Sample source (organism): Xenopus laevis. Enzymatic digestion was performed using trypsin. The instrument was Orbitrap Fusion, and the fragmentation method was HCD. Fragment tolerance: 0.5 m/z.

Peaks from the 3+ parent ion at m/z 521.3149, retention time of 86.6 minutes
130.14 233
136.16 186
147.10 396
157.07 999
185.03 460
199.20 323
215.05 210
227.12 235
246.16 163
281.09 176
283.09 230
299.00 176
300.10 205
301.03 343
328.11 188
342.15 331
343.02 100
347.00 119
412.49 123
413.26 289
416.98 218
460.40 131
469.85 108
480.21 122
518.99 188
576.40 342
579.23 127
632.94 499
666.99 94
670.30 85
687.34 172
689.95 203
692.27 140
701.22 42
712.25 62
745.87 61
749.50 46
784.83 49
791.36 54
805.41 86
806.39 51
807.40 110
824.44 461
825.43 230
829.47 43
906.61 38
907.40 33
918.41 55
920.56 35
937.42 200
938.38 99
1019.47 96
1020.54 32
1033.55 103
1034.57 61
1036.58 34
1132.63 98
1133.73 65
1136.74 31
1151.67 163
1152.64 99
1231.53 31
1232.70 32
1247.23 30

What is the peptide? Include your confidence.
ALILDVIHNIDVVK - high

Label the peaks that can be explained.
y1 147.10, a2 157.07, b2 185.03, y2 246.16, y3-NH3 328.11, y7 2+ 412.49, y9 2+ 518.99, y10 2+ 576.40, y11 2+ 632.94, y6-NH3 670.30, y6 687.34, y13 2+ 745.87, y7-NH3 807.40, y7 824.44, y7 13C 825.43, y8-NH3 920.56, y8 937.42, y8 13C 938.38, y9 1036.58, y10 1151.67, y10 13C 1152.64

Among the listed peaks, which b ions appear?
b2.

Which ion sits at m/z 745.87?
m/z 745.87 = y13 2+; the last 13 residues (LILDVIHNIDVVK), charge 2+.